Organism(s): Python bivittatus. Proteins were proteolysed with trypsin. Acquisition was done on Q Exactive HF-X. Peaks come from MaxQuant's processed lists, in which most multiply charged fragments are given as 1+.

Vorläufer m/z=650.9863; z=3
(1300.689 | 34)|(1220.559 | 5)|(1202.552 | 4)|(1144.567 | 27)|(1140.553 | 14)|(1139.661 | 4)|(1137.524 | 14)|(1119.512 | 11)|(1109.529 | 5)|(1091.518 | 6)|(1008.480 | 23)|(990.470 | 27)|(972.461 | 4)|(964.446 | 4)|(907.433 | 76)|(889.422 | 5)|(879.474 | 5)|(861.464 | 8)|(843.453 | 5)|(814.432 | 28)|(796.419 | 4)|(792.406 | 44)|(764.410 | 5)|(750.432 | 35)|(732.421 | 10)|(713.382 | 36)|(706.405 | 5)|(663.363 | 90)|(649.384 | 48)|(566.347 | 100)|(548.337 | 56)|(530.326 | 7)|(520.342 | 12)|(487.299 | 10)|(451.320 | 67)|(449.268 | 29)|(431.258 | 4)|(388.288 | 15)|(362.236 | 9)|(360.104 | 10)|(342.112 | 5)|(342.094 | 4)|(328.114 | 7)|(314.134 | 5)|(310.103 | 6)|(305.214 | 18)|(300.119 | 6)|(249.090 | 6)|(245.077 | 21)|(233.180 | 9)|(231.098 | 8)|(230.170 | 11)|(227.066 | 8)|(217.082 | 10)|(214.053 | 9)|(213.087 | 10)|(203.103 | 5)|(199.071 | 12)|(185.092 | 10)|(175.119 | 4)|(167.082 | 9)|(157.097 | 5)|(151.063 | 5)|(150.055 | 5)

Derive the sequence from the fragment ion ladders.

With a charge of 3+, the precursor at m/z 650.9863 amounts to 1949.937 Da as a neutral molecule.

For the y series, read from the C-terminus and start from water plus a proton (19.018):
y1 451.320: +432.302 = K(+304.21)
y2 566.347: +115.027 = D
y3 713.382: +147.035 = M(+15.99)
y4 814.432: +101.050 = T
Intact peptide (MH+) less the final y ion: 1136.51 = a gap (residues unknown)

The b series goes from the N-terminus, and its starting value is a proton (1.007):
b1 362.236: +361.229 = G with the terminal +304.21
b2 449.268: +87.032 = S
b3 548.337: +99.069 = V
b4 663.363: +115.026 = D
b5 792.406: +129.043 = E
b6 907.433: +115.027 = D
b7 1008.480: +101.047 = T
b8 1137.524: +129.044 = E

The matched peptide reads (tmtpro)-GSVDEDTETM(ox)DK(tmtpro) and has a calculated mass of 1949.938 Da.

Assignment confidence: confident
Matched peaks: 451.320 is y1, 566.347 is y2, 713.382 is y3, 814.432 is y4, 362.236 is b1, 449.268 is b2, 548.337 is b3, 663.363 is b4, 792.406 is b5, 907.433 is b6, 1008.480 is b7, 1137.524 is b8, 649.384 is y3-CH4SO, 750.432 is y4-CH4SO, 796.419 is y4-H2O, 879.474 is y5-CH4SO, 431.258 is b2-H2O, 530.326 is b3-H2O, 889.422 is b6-H2O, 990.470 is b7-H2O, 1119.512 is b8-H2O, 1220.559 is b9-H2O, 520.342 is a3, 764.410 is a5, 1109.529 is a8, 199.071 is int(DT-H2O), 203.103 is int(TE-CO), 213.087 is int(TE-H2O), 217.082 is int(DT), 227.066 is int(DE-H2O), 231.098 is int(TE), 245.077 is int(DE), 249.090 is int(TM(ox)), 342.094 is int(DED-H2O), 360.104 is int(DED), 305.214 is whole tag